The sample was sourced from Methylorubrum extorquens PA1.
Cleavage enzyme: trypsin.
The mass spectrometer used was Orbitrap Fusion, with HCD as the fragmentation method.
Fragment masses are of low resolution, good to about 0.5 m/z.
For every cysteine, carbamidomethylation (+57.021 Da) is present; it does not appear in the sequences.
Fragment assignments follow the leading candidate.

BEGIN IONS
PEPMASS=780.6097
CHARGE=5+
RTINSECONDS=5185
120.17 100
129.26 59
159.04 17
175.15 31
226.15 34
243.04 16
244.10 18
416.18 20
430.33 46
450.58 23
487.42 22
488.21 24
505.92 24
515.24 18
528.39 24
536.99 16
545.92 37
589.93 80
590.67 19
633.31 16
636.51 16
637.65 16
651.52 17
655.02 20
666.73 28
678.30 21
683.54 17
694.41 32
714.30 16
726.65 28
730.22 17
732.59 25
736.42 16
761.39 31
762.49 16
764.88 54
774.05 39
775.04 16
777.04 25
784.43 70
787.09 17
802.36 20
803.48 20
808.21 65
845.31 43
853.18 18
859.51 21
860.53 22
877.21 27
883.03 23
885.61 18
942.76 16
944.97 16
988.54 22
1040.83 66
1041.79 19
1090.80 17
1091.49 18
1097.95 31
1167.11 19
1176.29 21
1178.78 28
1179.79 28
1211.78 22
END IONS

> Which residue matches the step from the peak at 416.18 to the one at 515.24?
The observed gap, 99.06, agrees with the residue mass of valine (V), 99.07.

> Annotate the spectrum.
ion	m/z
y1 +R	175.15
y3 +IK	416.18
y4 +V	515.24
y7 +GWT	859.51
y7²⁺	430.33
y10 +GFD	1178.78
y10²⁺	589.93
y16²⁺	942.76
y18²⁺ +PV	1040.83
y18³⁺	694.41
y19²⁺ +N	1097.95
y22³⁺ +AGV	808.21
b3 +GVS	244.10
b10	988.54
a2	129.26
y21³⁺ or b8-H2O	784.43
b8 or y6	802.36
precursor-H2O⁵⁺	777.04
imm. F	120.17
imm. W	159.04

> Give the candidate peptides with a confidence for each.
GVSKPVSFDATFNQAGVNPVDKIYSVGFDGWTVIKR
ID confidence: 0.99
Also possible: -

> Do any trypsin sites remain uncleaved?
Missed after K22 and K35; count 2.

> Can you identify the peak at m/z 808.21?
That peak, m/z 808.21, is y22³⁺: the last 22 residues (AGVNPVDKIYSVGFDGWTVIKR), charge 3+.

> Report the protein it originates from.
YceI family protein (KEC54_04830, A0AAX3WHC0), residues 151 to 186; the same sequence is also encoded elsewhere (other genes: 2).

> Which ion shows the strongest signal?
Peak at m/z 120.17, assigned imm. F: the immonium ion of phenylalanine.